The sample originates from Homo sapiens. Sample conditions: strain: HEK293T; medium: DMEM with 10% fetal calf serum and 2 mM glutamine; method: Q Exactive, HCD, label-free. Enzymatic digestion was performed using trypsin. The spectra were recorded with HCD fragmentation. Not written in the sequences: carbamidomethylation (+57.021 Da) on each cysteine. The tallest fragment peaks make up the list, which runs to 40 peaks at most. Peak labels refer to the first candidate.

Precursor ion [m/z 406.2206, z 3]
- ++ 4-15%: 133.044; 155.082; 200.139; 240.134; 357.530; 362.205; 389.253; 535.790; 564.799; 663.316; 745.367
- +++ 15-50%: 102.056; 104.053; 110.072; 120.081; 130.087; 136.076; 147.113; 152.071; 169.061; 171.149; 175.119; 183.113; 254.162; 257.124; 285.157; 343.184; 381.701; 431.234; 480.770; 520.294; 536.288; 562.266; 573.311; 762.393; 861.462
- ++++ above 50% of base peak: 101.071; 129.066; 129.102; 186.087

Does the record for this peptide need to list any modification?
The answer is no.

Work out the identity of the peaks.
101.071 [a2]; 104.053 [imm. M]; 129.066 [b2]; 129.102 [y1-H2O]; 130.087 [y1-NH3]; 147.113 [y1]; 186.087 [int GQ]; 257.124 [b3]; 285.157 [int GQV]; 381.701 [y6²⁺]; 389.253 [y3]; 431.234 [y7²⁺]; 480.770 [y8²⁺]; 520.294 [y4]; 536.288 [y9-NH3²⁺]; 564.799 [y10-NH3²⁺]; 573.311 [y10²⁺]; 745.367 [y6-NH3]; 762.393 [y6]; 861.462 [y7]

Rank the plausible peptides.
1. AGQVVNQMNKK - very high

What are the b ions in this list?
b2 and b3.

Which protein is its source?
BMP-2-inducible protein kinase (BMP2K, Q9NSY1), residues 135 to 145.

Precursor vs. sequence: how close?
theoretical_mz=406.2204; error=+0.5 ppm.